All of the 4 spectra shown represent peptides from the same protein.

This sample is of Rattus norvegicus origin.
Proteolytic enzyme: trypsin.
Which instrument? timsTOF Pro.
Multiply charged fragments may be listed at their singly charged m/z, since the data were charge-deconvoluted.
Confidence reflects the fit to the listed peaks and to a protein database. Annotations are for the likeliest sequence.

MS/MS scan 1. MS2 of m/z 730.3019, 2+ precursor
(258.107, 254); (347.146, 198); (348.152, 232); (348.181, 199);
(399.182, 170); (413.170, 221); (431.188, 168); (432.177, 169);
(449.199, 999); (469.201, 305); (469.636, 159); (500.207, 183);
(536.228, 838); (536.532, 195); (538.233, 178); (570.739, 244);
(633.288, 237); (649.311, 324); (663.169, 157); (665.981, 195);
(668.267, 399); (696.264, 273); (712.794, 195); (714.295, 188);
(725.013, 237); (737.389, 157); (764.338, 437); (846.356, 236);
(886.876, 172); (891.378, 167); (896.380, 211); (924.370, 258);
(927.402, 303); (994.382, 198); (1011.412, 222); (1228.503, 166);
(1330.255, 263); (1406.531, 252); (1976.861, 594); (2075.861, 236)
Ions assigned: [(348.152, "y4+"), (449.199, "y5+ +T"), (536.228, "y6+ +S"), (649.311, "y7+ +L"), (764.338, "y8+ +D"), (927.402, "y9+ +Y"), (258.107, "b3+ +GEA"), (696.264, "b6+ +M[Oxidation]QY"), (924.370, "b8+ +DL"), (1011.412, "b9+ +S"), (431.188, "y5-H2O+"), (432.177, "y5-NH3+"), (469.201, "b5-CH4SO+"), (994.382, "b9-NH3+"), (668.267, "a6+"), (896.380, "a8+")]
Best match: GEAM[Oxidation]QYDLSTTGGN
Est. probability: 0.99

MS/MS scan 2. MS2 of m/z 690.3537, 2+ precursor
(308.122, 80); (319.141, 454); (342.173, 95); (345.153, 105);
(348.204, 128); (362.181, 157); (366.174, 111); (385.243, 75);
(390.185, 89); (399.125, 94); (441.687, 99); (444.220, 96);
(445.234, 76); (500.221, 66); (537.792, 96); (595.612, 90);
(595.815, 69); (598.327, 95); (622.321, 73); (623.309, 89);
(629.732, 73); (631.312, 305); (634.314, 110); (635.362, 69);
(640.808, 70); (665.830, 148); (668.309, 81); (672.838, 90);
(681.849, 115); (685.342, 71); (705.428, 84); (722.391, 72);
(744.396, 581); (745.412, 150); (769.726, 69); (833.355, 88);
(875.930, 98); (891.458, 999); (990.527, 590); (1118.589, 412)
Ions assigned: [(631.312, "y5+"), (744.396, "y6+ +I"), (891.458, "y7+ +F"), (990.527, "y8+ +V"), (1118.589, "y10+ +GA"), (319.141, "b3+ +FNG"), (681.849, "prec-NH3++"), (342.173, "NGAV internal")]
Best match: FNGAVFINENVR
Est. probability: 0.99

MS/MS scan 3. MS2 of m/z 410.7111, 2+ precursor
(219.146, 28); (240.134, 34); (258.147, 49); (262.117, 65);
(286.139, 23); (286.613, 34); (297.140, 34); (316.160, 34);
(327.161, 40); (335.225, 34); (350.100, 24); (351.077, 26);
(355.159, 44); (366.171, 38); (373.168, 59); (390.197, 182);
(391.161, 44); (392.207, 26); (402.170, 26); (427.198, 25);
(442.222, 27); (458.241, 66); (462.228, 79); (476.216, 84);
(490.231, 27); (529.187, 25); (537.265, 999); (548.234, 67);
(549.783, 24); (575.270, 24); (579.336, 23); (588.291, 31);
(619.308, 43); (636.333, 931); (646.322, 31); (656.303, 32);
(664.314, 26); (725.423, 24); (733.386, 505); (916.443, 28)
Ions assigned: [(390.197, "y3+ +NEK"), (537.265, "y4+ +F"), (636.333, "y5+ +V"), (733.386, "y6+ +P"), (258.147, "y2-H2O+"), (373.168, "y3-NH3+"), (619.308, "y5-NH3+"), (656.303, "b6-H2O+"), (262.117, "FN internal"), (391.161, "FNE internal"), (458.241, "PVFN internal"), (490.231, "VFNE internal")]
Best match: SPVFNEK
Est. probability: 0.99

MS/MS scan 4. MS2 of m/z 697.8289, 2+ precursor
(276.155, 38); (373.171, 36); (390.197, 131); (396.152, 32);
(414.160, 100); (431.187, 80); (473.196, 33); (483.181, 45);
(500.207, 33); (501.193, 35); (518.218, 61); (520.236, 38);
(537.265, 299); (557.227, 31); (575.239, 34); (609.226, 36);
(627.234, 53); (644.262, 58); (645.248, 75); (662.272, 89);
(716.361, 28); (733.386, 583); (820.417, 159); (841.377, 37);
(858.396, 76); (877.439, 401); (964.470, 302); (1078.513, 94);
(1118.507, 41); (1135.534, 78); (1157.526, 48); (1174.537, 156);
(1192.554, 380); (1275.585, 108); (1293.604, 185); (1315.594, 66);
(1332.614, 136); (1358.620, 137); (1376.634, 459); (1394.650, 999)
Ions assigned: [(276.155, "y2+ +EK"), (390.197, "y3+ +N"), (537.265, "y4+ +F"), (733.386, "y6+ +PV"), (820.417, "y7+ +S"), (877.439, "y8+ +G"), (964.470, "y9+ +S"), (1078.513, "y10+ +N"), (1135.534, "y11+ +G"), (1192.554, "y12+ +G"), (1293.604, "y13+ +T"), (431.187, "b5+"), (518.218, "b6+ +S"), (575.239, "b7+ +G"), (662.272, "b8+ +S"), (858.396, "b10+ +PV"), (373.171, "y3-NH3+"), (520.236, "y4-NH3+"), (716.361, "y6-NH3+"), (1118.507, "y11-NH3+"), (1174.537, "y12-H2O+"), (1275.585, "y13-H2O+"), (414.160, "b5-NH3+"), (500.207, "b6-H2O+"), (501.193, "b6-NH3+"), (557.227, "b7-H2O+"), (644.262, "b8-H2O+"), (645.248, "b8-NH3+"), (1394.650, "prec+")]
Best match: TTGGNSGSPVFNEK
Est. probability: 0.99

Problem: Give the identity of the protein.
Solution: Glutamyl endopeptidase (sspA, P0C1U8, Staphylococcus aureus).

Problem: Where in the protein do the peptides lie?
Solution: GEAMQYDLSTTGGN (223-236), TTGGNSGSPVFNEK (232-245), SPVFNEK (239-245), FNGAVFINENVR (260-271).

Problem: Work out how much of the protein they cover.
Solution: 35 of 336 residues (10%).